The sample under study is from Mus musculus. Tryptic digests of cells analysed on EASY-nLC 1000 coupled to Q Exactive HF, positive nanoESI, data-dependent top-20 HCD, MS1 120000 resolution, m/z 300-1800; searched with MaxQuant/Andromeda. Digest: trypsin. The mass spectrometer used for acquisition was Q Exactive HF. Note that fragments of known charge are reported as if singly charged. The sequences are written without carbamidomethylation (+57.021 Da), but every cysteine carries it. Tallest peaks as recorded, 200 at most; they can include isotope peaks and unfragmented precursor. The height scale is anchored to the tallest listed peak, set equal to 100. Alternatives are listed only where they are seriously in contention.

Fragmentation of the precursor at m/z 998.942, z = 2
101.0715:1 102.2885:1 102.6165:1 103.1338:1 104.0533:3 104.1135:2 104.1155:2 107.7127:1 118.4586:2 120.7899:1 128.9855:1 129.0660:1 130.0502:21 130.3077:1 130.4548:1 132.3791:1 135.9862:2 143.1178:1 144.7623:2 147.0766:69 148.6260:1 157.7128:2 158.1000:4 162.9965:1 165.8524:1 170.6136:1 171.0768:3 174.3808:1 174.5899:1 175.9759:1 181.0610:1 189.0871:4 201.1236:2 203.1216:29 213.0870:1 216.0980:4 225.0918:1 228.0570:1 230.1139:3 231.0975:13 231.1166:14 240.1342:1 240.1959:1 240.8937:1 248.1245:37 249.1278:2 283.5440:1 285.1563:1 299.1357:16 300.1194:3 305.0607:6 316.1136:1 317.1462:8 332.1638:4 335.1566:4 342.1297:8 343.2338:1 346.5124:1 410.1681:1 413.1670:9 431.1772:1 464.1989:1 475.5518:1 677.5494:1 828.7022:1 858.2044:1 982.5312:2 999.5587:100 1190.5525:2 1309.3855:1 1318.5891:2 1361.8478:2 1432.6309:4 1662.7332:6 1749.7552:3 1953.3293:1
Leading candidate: MVTEDEVRQTENTESTQ
Confidence: 0.99
Modifications: none
Chemical formula: C78H129N23O36S
Bond coverage: 8 of 16
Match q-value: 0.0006
From protein: Large ribosomal subunit protein mL39 (Mrpl39, Q9JKF7)
Position in protein: 320-336
Protein's organism: Mus musculus
Observed mass: 1995.869 Da
Residues the ladder does not order: M1-V2, E4-E11
Peak annotations: 147.08: y1+; 248.12: y2+; 335.16: y3+; 464.20: y4+; 231.12: b2+; 332.16: b3+; 1318.59: b11+; 1432.63: b12+; 1662.73: b14+; 1749.76: b15+; 129.07: y1-H2O+; 130.05: y1-NH3+; 230.11: y2-H2O+; 231.10: y2-NH3+; 317.15: y3-H2O+; 203.12: a2+; 171.08: int(ST-H2O); 189.09: int(ST); 201.12: int(VT); 216.10: int(NT); 101.07: imm. Q; 104.05: imm. M; 249.13: y2+ isotope